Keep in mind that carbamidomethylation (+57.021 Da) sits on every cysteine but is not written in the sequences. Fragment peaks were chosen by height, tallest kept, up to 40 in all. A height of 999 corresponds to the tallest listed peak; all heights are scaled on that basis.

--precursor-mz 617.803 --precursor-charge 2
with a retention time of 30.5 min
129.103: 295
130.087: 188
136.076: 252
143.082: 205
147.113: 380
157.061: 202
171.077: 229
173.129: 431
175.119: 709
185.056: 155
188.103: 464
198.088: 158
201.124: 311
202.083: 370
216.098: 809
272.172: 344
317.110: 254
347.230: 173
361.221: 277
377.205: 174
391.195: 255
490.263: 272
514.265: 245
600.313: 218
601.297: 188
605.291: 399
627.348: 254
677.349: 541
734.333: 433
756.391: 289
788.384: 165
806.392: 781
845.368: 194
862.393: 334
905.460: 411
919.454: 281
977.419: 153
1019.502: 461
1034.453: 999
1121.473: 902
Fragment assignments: 216.098 = b2, 806.392 = y7, 677.349 = y6, 188.103 = a2, 1019.502 = y9, 905.460 = y8, 147.113 = y1, 129.103 = y1-H2O, 130.087 = y1-NH3, 347.230 = y3, 788.384 = y7-H2O, 198.088 = b2-H2O
Sequence: NTNVESNESLK, 99%
Formula: C49H83N15O22
Theoretical neutral mass: 1233.5837 Da
Share of listed intensity explained: 34%
Bonds covered: 6 of 10
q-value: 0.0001
Taxon: Bombyx mori
Precursor neutral mass: 1233.591 Da
Residues the ladder does not order: N1-T2, S6-E8, S9-L10
Probably mixed in: SNDYELHTEK (2+, m/z 618.28): 202.083 = b2, 317.110 = b3, 377.205 = y3, 514.265 = y4, 627.348 = y5, 756.391 = y6, 919.454 = y7

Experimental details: Organism of origin: Bombyx mori. The protein sample was treated with trypsin for digestion. Instrument used: Orbitrap Exploris 480. Fragmentation used: HCD.